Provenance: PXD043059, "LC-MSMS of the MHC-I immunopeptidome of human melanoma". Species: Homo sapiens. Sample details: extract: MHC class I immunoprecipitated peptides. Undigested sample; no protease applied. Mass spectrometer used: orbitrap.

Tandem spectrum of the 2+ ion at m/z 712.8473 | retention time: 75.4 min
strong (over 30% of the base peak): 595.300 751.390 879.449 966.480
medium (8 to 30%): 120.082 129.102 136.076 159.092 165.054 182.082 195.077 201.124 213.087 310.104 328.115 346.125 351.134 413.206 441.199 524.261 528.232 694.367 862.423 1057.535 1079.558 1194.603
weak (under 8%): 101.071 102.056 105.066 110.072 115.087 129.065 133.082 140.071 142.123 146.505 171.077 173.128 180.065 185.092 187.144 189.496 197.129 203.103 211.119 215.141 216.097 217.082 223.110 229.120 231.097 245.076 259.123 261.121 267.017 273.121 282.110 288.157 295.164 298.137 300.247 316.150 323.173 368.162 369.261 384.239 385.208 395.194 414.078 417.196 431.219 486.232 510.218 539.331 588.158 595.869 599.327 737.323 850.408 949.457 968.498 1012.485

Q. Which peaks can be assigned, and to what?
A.
* 182.082 = y1
* 368.162 = y2
* 524.261 = y3
* 595.300 = y4
* 694.367 = y5
* 751.390 = y6
* 879.449 = y7
* 966.480 = y8
* 1079.558 = y9
* 1194.603 = y10
* 231.097 = b2
* 346.125 = b3
* 1057.535 = b10
* 862.423 = y7-NH3
* 949.457 = y8-NH3
* 213.087 = b2-H2O
* 328.115 = b3-H2O
* 441.199 = b4-H2O
* 528.232 = b5-H2O
* 102.056 = a1
* 203.103 = a2
* 173.128 = internal LS-CO
* 201.124 = internal LS
* 216.097 = internal SQ
* 217.082 = internal TD
* 229.120 = internal DL
* 273.121 = internal SQG
* 316.150 = internal DLS
* 384.239 = internal GVAR
* 417.196 = internal TDLS
* 101.071 = Q immonium
* 136.076 = Y immonium
* 159.092 = W immonium

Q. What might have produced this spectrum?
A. ETDLSQGVARWY, high, 99%

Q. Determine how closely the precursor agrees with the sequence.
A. Compared with the calculated m/z (712.8439), the error amounts to +4.8 ppm.

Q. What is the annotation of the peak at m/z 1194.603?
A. At m/z 1194.603: y10, corresponding to the last 10 residues (DLSQGVARWY), charge 1+.